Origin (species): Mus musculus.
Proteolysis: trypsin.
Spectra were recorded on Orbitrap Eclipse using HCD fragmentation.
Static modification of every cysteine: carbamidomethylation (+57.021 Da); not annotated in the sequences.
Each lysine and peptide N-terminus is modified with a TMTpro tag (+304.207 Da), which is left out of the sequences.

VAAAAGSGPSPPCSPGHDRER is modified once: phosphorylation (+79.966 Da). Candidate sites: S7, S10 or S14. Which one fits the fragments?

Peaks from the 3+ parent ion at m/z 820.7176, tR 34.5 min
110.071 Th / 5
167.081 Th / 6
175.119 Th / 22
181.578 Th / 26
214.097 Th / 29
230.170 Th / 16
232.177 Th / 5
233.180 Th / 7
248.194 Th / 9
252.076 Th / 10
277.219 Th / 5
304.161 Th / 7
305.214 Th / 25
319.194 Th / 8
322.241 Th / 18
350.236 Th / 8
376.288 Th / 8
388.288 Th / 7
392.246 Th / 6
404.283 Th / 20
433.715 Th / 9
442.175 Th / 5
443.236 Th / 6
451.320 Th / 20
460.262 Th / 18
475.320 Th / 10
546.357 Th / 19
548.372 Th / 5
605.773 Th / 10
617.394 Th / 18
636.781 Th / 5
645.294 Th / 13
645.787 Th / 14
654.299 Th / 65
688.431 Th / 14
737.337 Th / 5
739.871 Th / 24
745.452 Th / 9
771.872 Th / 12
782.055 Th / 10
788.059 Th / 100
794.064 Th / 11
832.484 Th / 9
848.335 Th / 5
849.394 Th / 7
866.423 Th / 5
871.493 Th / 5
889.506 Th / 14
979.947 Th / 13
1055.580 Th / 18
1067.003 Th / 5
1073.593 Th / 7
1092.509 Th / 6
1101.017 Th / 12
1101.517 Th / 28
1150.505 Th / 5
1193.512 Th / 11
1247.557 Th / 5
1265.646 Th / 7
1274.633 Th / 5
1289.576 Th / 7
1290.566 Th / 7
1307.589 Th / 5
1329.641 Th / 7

S10 carries the modification: VAAAAGSGPS[+79.9663]PPCSPGHDRER. Localization to S10 is in line with b7 at 832.484 and b8 at 889.506; localization to S7 is not. Judged by y10++ at 605.773, y11++ at 654.299 and y11 at 1307.589, the fit is to S10 and not to S14.

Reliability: 99%
Peak labels: 110.071 H immonium; 175.119 y1; 304.161 y2; 305.214 tag ion; 376.288 a1; 404.283 b1; 433.715 y7++; 442.175 internal PPCS; 443.236 y3-NH3; 460.262 y3; 475.320 b2; 546.357 b3; 605.773 y10++; 617.394 b4; 645.294 y11-H2O++; 645.787 y11-NH3++; 654.299 y11++; 688.431 b5; 737.337 y13-H3PO4++; 745.452 b6; 788.059 p-H3PO4+++; 832.484 b7; 849.394 y7-NH3; 866.423 y7; 871.493 b8-H2O; 889.506 b8; 979.947 y20-H3PO4++; 1055.580 b10-H3PO4; 1193.512 y10-NH3; 1289.576 y11-H2O; 1290.566 y11-NH3; 1307.589 y11; 1329.641 b12-H2O